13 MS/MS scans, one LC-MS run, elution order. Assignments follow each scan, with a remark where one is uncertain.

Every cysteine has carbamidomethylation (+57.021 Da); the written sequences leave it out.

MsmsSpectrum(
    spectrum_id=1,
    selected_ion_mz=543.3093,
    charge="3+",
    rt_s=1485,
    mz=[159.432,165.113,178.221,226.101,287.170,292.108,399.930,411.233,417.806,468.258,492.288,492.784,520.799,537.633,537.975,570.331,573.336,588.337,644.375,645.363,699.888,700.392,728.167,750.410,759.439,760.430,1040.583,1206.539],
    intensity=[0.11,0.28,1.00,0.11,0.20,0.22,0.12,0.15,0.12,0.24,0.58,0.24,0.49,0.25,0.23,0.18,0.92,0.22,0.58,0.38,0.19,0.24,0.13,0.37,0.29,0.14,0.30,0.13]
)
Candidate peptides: {"KTSATVGPK[GG]APSGGKK": "fairly high"}
Intensity explained: 66%
Bond coverage: 7 of 15
Observed mass: 1626.906 Da
Peak annotations:
y6++ 287.17
internal PK[GG]A 411.23
internal GPK[GG]A 468.26
y9++ 492.29
b9++ 492.78
y10++ 520.80
precursor-NH3+++ 537.63
y11++ 570.33
y6+ 573.34
b6+ 588.34
y7+ 644.38
b7+ 645.36
y14++ 699.89
y14++ M+1 700.39
y15++ 750.41
y10+ 1040.58

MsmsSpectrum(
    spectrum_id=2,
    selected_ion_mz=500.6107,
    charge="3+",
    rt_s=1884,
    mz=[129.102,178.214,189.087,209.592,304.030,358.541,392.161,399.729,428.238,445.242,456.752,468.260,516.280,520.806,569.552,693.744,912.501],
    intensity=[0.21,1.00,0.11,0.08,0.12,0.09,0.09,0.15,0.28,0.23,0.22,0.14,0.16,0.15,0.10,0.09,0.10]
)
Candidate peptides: {"KTSATVGPK[GG]APSGGK": "fairly high"}
Intensity explained: 40%
Bond coverage: 4 of 14
Observed mass: 1498.810 Da
Peak annotations:
y1-H2O+ 129.10
y8++ 428.24
y5+ 445.24
y9++ 456.75
internal GPK[GG]A 468.26
y6+ 516.28
y9+ 912.50

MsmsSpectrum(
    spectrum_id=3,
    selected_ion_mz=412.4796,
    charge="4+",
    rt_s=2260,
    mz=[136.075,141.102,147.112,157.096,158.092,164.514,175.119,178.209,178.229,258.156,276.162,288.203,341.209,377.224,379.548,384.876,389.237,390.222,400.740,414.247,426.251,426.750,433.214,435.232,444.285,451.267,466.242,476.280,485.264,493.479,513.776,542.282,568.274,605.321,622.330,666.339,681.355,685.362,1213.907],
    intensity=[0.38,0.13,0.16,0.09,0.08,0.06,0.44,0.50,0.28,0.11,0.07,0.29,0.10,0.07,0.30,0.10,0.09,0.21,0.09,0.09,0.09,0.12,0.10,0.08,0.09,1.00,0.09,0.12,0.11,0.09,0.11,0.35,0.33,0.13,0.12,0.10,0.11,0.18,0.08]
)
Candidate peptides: {"RKEPK[GG]SQDIYLR": "fairly high"}
Intensity explained: 38%
Bond coverage: 6 of 11
Observed mass: 1645.889 Da
Peak annotations:
imm(Y) 136.08
y1-NH3+ 158.09
y1+ 175.12
y2+ 288.20
b5++ 377.22
b3+ 414.25
y3+ 451.27
b8++ 542.28

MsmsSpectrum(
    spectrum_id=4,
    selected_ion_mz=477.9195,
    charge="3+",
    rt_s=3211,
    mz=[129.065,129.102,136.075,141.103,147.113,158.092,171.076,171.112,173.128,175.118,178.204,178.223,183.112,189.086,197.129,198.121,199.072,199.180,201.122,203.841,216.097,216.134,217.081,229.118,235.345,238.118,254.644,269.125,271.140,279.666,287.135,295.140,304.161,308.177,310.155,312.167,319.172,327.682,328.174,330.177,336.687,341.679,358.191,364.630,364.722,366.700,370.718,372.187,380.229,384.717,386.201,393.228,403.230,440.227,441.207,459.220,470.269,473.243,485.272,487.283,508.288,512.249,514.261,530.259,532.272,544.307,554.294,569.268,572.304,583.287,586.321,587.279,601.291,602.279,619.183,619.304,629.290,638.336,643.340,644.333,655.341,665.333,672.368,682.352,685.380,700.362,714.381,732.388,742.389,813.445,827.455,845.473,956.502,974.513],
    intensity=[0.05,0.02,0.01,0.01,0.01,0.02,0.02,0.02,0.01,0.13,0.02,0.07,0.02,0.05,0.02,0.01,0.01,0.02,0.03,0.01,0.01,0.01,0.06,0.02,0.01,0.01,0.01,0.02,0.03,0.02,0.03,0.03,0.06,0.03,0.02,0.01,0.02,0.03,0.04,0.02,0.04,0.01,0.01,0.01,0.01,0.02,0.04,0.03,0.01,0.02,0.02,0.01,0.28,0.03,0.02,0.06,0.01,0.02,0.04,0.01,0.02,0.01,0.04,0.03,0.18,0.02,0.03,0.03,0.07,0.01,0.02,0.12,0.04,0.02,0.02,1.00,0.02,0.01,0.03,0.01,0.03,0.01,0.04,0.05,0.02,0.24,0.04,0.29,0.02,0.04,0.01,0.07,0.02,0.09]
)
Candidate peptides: {"GASK[GG]EILSEVER": "high"}
Intensity explained: 79%
Bond coverage: 10 of 11
Observed mass: 1430.737 Da
Peak annotations:
b2+ 129.07
y1-NH3+ 158.09
internal LS-CO 173.13
y1+ 175.12
internal LS-H2O 183.11
internal SE-CO 189.09
internal SE-H2O 199.07
internal LS 201.12
b3+ 216.10
internal SE 217.08
internal EV 229.12
y2-NH3+ 287.14
y2+ 304.16
y5++ 310.16
internal SK[GG]-H2O 312.17
internal SK[GG] 330.18
b6-H2O++ 341.68
y6++ 366.70
internal K[GG]E 372.19
y3-NH3+ 386.20
y3+ 403.23
b4-H2O+ 440.23
b4-NH3+ 441.21
internal SK[GG]E 459.22
internal K[GG]EI 485.27
y4-H2O+ 514.26
internal ASK[GG]E 530.26
y4+ 532.27
b5-H2O+ 569.27
internal SK[GG]EI 572.30
b5+ 587.28
y5-H2O+ 601.29
y5-NH3+ 602.28
y5+ 619.30
y10-H2O++ 643.34
a6+ 672.37
b6-H2O+ 682.35
b6+ 700.36
y6-H2O+ 714.38
y6+ 732.39
b7+ 813.45
y7-H2O+ 827.46
y7+ 845.47
y8-H2O+ 956.50
y8+ 974.51

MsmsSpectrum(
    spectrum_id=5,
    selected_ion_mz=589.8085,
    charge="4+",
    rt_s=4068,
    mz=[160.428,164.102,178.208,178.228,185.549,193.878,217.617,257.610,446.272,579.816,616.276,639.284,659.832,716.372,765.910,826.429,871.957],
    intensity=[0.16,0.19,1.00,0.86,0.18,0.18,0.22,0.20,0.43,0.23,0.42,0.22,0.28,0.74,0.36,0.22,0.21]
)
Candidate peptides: {"VCENIPIVLCGNKVDIK[GG]DR": "low", "VCENIPIVLCGNK[GG]VDIKDR": "low"}
Observed mass: 2355.205 Da
Peak annotations for the leading candidate:
y9++ 579.82
b5+ 616.28
y10++ 659.83
y11++ 716.37
y12++ 765.91

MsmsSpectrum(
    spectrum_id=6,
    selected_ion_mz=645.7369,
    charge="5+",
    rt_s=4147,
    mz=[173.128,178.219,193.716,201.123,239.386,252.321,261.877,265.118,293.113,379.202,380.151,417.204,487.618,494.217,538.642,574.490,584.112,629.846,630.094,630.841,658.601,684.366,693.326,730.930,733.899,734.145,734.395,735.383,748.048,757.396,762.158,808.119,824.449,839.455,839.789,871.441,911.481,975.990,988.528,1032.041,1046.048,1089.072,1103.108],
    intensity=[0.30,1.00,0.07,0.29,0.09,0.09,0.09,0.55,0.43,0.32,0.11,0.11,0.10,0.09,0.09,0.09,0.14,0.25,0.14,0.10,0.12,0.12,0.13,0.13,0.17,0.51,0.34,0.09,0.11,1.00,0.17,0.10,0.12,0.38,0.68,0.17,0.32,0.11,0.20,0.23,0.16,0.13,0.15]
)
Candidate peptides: {"YESLTDPSKLDSGK[GG]ELHINLIPNKQDR": "fairly high"}
Intensity explained: 45%
Bond coverage: 10 of 26
Observed mass: 3223.648 Da
Peak annotations:
a2+ 265.12
b2+ 293.11
y6++ 379.20
b3+ 380.15
y12+++ 487.62
y12++ 730.93
y18+++ 735.38
b19+++ 748.05
y6+ 757.40
y21+++ 839.46
y21+++ M+1 839.79
y23+++ 911.48
y16++ 988.53
y17++ 1046.05

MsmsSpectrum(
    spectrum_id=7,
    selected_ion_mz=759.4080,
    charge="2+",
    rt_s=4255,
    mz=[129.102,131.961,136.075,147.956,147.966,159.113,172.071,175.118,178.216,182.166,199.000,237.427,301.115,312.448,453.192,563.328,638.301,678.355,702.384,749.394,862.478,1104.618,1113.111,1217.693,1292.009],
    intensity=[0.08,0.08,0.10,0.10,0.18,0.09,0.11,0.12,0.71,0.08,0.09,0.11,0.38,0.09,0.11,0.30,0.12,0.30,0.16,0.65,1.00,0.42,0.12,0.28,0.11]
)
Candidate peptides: {"NGELK[GG]LADFGLAR": "high"}
Intensity explained: 63%
Bond coverage: 9 of 12
Observed mass: 1516.801 Da
Peak annotations:
b2+ 172.07
y1+ 175.12
b3+ 301.12
y5+ 563.33
y6+ 678.36
y12++ 702.38
y7+ 749.39
y8+ 862.48
y9+ 1104.62
y10+ 1217.69

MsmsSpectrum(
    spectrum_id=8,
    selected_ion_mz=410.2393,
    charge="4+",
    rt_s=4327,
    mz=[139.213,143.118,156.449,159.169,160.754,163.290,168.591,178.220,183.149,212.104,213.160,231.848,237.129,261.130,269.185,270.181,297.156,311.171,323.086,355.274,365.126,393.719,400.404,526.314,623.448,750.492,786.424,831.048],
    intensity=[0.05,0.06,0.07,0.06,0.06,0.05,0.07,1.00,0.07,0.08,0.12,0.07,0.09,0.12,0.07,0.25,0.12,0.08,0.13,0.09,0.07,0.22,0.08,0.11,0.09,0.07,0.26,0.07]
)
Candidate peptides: {"VLGLLGALDPYK[GG]HK": "fairly high", "VLGLLGALDPYKHK[GG]": "very low"}
Intensity explained: 26%
Bond coverage: 4 of 13
Observed mass: 1636.928 Da
Peak annotations for the leading candidate:
b2+ 213.16
b3+ 270.18
y5++ 393.72
y3+ 526.31
y5+ 786.42

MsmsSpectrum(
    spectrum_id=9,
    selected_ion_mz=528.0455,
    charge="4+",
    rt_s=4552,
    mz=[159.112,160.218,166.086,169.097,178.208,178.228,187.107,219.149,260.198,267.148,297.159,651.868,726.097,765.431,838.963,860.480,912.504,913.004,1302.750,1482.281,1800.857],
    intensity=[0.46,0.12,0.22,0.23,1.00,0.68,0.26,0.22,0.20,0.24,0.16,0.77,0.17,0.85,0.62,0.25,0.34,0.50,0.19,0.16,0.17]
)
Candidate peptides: {"VSVFFGGLSIK[GG]KDEEVLK": "medium", "VSVFFGGLSIKK[GG]DEEVLK": "very low"}
Observed mass: 2108.153 Da
Peak annotations for the leading candidate:
a2+ 159.11
b2-H2O+ 169.10
b2+ 187.11
y2+ 260.20
y10++ 651.87
y13++ 765.43
y14++ 838.96
y7+ 860.48
y15++ 912.50
y15++ M+1 913.00
y10+ 1302.75

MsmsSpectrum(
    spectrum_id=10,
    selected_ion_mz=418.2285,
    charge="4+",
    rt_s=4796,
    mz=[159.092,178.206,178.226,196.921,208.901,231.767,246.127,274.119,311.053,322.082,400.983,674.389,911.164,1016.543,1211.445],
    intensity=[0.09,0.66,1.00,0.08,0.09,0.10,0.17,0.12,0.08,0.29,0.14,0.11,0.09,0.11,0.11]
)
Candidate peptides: {"CLMK[GG]VLHIDLWK": "low"}
Observed mass: 1668.885 Da
Peak annotations:
imm(W) 159.09
a2+ 246.13
b2+ 274.12
y5+ 674.39

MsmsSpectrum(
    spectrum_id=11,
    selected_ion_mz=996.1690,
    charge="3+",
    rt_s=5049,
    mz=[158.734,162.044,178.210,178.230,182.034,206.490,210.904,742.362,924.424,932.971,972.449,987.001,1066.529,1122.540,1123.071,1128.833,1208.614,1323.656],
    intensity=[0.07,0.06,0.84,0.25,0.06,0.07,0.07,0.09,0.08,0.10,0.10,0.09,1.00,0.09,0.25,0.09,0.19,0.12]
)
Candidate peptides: {"EVVDEGLIPGDGLGAAGLDSSFYGHLK[GG]R": "low"}
Observed mass: 2985.485 Da
Peak annotations:
b7+ 742.36
y20++ 1066.53
y21++ 1123.07
y9+ 1208.61

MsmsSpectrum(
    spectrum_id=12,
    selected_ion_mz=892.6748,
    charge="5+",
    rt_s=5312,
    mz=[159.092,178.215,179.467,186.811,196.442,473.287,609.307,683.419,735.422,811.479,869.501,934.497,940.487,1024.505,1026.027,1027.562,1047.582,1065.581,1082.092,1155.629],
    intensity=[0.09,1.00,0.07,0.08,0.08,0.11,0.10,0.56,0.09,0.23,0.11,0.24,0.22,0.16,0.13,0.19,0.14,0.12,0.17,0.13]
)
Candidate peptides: {"KINELTGIK[GG]ESDTGLAPPALWDLAADKQTLQSEQPLQVAR": "low", "K[GG]INELTGIKESDTGLAPPALWDLAADKQTLQSEQPLQVAR": "very low", "KINELTGIKESDTGLAPPALWDLAADK[GG]QTLQSEQPLQVAR": "very low"}
Observed mass: 4458.338 Da
Peak annotations for the leading candidate:
imm(W) 159.09
y4+ 473.29
y6+ 683.42
y7+ 811.48
b8+ 869.50
y9+ 1027.56
b20++ 1082.09
y10+ 1155.63

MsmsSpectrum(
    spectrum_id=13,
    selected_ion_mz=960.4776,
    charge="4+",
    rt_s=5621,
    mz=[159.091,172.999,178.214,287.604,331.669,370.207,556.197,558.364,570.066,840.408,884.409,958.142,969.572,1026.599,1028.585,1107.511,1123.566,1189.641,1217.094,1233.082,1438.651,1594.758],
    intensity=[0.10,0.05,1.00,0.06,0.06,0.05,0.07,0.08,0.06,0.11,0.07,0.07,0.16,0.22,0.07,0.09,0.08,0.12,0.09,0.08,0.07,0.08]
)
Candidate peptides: {"DSYYSIHQIAQMGVGEGK[GG]SIGQWYGPNTVAQVLK": "low"}
Observed mass: 3837.881 Da
Peak annotations:
imm(W) 159.09
y5+ 558.36
y9+ 969.57
y10+ 1026.60
b9+ 1107.51
y20++ 1123.57
y11+ 1189.64

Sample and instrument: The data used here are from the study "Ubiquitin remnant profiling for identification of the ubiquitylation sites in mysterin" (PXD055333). Sample origin: Homo sapiens. Digestion of the proteins employed trypsin. Mass spectrometer: Orbitrap Fusion Lumos. Fragmentation method: HCD.